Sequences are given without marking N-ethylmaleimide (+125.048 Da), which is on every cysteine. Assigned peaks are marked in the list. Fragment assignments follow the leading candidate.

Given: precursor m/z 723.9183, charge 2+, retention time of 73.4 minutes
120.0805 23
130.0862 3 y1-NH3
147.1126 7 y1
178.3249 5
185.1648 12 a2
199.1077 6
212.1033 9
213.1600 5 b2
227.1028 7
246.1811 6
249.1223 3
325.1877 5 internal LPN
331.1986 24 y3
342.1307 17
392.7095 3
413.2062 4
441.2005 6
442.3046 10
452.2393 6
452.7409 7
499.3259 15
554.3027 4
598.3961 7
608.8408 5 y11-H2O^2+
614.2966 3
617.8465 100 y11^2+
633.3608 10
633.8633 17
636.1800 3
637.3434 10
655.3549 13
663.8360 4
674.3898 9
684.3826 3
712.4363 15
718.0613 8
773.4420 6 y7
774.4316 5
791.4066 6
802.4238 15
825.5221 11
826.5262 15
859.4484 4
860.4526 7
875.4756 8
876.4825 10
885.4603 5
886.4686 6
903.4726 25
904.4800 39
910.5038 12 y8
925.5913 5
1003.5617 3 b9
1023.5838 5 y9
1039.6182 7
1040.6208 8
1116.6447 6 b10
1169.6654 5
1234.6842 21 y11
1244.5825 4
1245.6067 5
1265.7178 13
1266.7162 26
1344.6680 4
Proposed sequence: VLPNIHSELLPSK (firm, 99%)
Formula: C66H111N17O19
Calculated mass: 1445.8242 Da
Mass error: -1.5 ppm
Backbone bonds with an ion: 7 of 12
Measured neutral mass: 1445.822 Da
Specificity: one end was not made by the enzyme
Stretches of unproven order: V1-L2, P3-N4, S7-L9, P11-S12

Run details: Organisms in this study: Yarrowia lipolytica and Rhodotorula toruloides. Experimental condition: strain: IFO0880; material: cells; method: label-free data-dependent acquisition, Orbitrap Fusion Lumos. Protease: trypsin. Ions fragmented via HCD.